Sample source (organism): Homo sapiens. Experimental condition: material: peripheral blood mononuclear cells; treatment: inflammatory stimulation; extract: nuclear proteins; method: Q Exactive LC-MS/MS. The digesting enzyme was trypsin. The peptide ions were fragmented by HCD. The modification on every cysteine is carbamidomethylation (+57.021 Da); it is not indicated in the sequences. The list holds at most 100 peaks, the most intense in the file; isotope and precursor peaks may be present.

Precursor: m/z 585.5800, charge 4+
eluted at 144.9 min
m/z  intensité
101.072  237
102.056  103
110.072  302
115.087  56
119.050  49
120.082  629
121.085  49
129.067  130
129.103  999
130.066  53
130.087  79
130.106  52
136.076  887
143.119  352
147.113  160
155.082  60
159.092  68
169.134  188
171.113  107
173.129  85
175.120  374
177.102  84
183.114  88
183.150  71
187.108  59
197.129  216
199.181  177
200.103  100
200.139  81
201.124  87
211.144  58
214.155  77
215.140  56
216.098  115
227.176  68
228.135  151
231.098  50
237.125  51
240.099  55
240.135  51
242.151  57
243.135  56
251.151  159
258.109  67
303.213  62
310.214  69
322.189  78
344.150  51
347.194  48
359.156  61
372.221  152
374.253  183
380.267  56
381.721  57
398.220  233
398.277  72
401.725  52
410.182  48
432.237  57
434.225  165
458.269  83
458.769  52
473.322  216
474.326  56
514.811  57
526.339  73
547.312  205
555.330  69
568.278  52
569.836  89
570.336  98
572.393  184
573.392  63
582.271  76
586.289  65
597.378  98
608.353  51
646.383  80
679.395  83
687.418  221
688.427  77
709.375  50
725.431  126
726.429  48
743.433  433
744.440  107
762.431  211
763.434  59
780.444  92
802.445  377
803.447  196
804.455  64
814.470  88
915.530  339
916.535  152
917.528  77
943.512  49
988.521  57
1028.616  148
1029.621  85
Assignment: GLKVQAQLN[Deamidated]TEQLLDDVVAKR
Est. probability: 60%
Alternatives: GLKVQAQLNTEQ[Deamidated]LLDDVVAKR [30%]
Same sequence; the site is what is uncertain.
Protein's organism: Homo sapiens
Explained peaks under the best match:
101.072	imm Q
102.056	imm E
143.119	a2
171.113	b2
175.120	y1
303.213	y2
359.156	TEQ internal
374.253	y3
380.267	b4-H2O
398.277	b4
401.725	y7++
458.269	y8++
458.769	y8++ isotope
473.322	y4
474.326	y4 isotope
514.811	y9++
526.339	b5
569.836	y10-H2O++
570.336	y10-H2O++ isotope
572.393	y5
573.392	y5 isotope
597.378	b6
687.418	y6
688.427	y6 isotope
725.431	b7
726.429	b7 isotope
780.444	precursor+++
802.445	y7
803.447	y7 isotope
804.455	y7 2nd isotope
915.530	y8
916.535	y8 isotope
1028.616	y9
1029.621	y9 isotope